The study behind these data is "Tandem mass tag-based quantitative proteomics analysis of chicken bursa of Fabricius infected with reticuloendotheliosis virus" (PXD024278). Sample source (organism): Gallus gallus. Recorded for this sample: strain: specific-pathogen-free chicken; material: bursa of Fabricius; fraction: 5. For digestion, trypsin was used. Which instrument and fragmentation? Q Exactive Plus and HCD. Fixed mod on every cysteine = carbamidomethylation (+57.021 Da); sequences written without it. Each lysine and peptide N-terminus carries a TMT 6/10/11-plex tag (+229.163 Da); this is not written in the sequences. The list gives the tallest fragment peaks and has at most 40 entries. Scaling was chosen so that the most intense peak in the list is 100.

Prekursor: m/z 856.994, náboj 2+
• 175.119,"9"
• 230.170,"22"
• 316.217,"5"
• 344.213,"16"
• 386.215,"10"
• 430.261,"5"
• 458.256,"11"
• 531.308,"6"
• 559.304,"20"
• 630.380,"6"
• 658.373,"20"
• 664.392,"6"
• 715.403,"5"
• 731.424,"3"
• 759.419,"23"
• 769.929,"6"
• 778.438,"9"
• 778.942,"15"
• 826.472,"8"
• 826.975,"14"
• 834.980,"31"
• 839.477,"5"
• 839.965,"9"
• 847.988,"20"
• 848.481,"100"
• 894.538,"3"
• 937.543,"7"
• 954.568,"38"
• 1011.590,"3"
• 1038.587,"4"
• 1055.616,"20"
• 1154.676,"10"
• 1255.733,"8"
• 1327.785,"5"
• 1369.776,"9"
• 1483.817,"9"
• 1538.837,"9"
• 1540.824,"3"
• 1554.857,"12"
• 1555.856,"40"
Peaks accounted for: y1 +R = 175.119; y3 +PN = 386.215; y7 = 954.568; y8 +T = 1055.616; y9 +V = 1154.676; y10 +T = 1255.733; y11 +N = 1369.776; b1 +N = 344.213; b2 +N = 458.256; b3 +T = 559.304; b4 +V = 658.373; b5 +T = 759.419; b9 = 1327.785; b9²⁺ = 664.392; y7-NH3 = 937.543; y8-NH3 = 1038.587; a1 = 316.217; a2 = 430.261; a3 = 531.308; a4 = 630.380; a5 = 731.424; precursor-H2O²⁺ = 847.988; precursor-NH3²⁺ = 848.481; whole tag = 230.170
Possible identities: {"NNTVTPGGKPNR": "very high"}
Modifications: only the fixed ones | Molecular formula: C67[13C]8H127N21[15N]2O22 | Monoisotopic mass: 1711.9735 Da | Share of listed intensity explained: 68% | Bonds covered: 7 of 11 | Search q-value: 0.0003